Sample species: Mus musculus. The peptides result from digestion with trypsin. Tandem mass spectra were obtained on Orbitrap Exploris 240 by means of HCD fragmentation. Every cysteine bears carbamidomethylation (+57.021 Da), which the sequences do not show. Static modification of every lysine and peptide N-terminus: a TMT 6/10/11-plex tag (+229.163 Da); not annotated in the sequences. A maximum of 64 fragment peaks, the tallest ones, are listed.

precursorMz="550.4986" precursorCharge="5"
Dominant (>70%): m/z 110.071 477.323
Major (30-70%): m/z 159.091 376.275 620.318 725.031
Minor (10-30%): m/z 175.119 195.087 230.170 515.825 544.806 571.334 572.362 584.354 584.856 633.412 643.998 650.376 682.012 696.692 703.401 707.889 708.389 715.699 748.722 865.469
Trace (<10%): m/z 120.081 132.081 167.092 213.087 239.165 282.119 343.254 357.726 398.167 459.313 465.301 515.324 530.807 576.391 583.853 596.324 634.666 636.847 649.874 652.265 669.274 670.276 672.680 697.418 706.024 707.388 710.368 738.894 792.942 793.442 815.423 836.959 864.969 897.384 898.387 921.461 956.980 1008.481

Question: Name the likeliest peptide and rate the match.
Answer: IASGRPYNPSMSRPDAWGVTK
Conf.: confident, 99%

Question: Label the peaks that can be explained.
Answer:
376.275: y_1
477.323: y_2
239.165: y_2++
576.391: y_3
633.412: y_4
738.894: y_11++
343.254: b_1
357.726: b_5++
544.806: b_8++
636.847: b_10++
620.318: b_15+++
643.998: b_16+++
706.024: b_17+++
725.031: b_18+++
459.313: y_2-H2O
697.418: b_5-NH3
815.423: b_13-NH3++
921.461: b_15-NH3++
956.980: b_16-NH3++
213.087: int(PD)
159.091: immonium W
230.170: tag ion